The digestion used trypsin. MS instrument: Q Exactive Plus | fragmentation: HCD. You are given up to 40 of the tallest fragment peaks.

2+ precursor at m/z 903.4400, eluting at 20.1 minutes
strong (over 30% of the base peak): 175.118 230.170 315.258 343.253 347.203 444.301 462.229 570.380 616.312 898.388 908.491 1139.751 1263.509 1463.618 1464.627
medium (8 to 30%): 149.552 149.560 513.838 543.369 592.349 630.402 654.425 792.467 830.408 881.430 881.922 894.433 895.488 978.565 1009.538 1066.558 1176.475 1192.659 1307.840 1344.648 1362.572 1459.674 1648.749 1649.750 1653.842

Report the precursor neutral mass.
Computed: 1804.865 Da. Method: (m/z − 1.00728) × 2.

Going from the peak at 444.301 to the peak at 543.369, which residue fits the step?
A gap of 99.068 fits valine (V), residue mass 99.068.

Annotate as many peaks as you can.
y1 = 175.118, y3 = 347.203, y4 = 462.229, y8 = 898.388, y10 = 1176.475, y11 = 1263.509, y12 = 1362.572, y13 = 1463.618, b1 = 343.253, b2 = 444.301, b3 = 543.369, b4 = 630.402, b6 = 908.491, b7 = 1009.538, b8 = 1066.558, b10 = 1344.648, b11 = 1459.674, a1 = 315.258, parent-H2O++ = 894.433, cleaved tag = 230.170, y13 iso1 = 1464.627

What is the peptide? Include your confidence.
(tmt)-ITVSYDTGYDDATR, confident, 99%

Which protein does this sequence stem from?
Uncharacterized protein (CTHT_0068470, G0SH28, Chaetomium thermophilum), residues 19 to 32.

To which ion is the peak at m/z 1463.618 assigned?
The annotation at m/z 1463.618 is y13, which stands for the last 13 residues (TVSYDTGYDDATR), charge 1+.

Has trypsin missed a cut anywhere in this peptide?
None present.

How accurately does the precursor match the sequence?
The calculated m/z comes out at 903.4414, for an error of -1.5 ppm.